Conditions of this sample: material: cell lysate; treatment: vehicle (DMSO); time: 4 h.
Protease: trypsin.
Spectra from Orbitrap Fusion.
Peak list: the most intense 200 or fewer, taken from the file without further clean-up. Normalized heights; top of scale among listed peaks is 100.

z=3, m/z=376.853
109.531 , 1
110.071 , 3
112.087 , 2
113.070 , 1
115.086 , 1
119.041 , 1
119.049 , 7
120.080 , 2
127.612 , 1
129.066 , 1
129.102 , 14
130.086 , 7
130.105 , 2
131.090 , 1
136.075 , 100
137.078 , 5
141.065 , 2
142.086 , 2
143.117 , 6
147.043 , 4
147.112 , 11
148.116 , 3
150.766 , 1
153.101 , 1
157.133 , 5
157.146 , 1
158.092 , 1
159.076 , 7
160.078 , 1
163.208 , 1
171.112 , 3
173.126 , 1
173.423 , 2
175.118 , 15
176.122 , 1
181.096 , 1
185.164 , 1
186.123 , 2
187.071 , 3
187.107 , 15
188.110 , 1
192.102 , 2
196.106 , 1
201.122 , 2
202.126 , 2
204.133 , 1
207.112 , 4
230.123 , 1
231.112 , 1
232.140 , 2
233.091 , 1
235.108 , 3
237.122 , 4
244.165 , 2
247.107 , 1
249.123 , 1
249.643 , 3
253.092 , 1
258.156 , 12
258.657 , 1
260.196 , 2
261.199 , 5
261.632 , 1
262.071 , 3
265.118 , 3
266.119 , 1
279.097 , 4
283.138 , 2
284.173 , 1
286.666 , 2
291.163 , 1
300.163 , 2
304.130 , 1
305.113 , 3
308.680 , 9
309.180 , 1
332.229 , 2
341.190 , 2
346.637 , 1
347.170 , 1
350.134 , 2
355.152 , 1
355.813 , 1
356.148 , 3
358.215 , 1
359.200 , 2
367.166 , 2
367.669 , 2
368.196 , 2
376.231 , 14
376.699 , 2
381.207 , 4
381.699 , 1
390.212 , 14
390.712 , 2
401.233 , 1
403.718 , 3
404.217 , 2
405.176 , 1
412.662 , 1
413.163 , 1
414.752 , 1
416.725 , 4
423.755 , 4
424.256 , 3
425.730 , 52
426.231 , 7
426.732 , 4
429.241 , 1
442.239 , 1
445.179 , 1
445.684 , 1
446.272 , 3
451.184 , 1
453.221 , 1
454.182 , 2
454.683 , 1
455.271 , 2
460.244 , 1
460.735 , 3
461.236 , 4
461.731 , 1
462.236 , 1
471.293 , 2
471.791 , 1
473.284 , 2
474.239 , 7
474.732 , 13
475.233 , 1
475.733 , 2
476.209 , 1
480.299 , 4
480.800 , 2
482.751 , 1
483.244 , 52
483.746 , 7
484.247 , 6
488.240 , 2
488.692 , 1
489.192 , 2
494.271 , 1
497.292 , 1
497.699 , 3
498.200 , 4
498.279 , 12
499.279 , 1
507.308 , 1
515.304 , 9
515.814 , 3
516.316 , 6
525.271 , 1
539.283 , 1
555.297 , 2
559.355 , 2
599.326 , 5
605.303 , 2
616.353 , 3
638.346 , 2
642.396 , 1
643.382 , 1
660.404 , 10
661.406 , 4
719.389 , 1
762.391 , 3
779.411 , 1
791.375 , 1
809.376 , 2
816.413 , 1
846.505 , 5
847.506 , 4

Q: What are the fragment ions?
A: y1 175.118, y4 515.304, y4^2 258.156, y5 616.353, y5^2 308.680, y6 779.411, y6^2 390.212, y7^2 425.730, y8^2 483.244, b2 279.097, b3 350.134, y1-NH3 158.092, y4-H2O 497.292, y4-NH3 498.279, y4-NH3^2 249.643, y5-NH3 599.326, y5-NH3^2 300.163, y6-NH3 762.391, y6-H2O^2 381.207, y6-NH3^2 381.699, y7-H2O^2 416.725, y8-H2O^2 474.239, y8-NH3^2 474.732, b2-NH3 262.071, internal N[+0.9840]A-CO 159.076, internal N[+0.9840]A 187.071, internal AY-CO 207.112, internal AY 235.108, internal YT-CO 237.122, internal YT-H2O 247.107, internal YT 265.118, internal PSR 341.190, internal TPSR 442.239, internal N[+0.9840]AYT 451.184, Imm-R-NH3 112.087, Imm-Y 136.075, Imm-Y M+1 137.078, internal N[+0.9840]A-CO M+1 160.078, y1 M+1 176.122, y4^2 M+1 258.657, internal YT M+1 266.119, y5^2 M+1 309.180, y6^2 M+1 390.712, y7^2 M+1 426.231, y7^2 M+2 426.732, y8-NH3^2 M+1 475.233, y8-NH3^2 M+2 475.733, y8^2 M+1 483.746, y8^2 M+2 484.247, y4-NH3 M+1 499.279

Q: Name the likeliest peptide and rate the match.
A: YN[+0.9840]AYTPSRR
Chance of being right: 0.99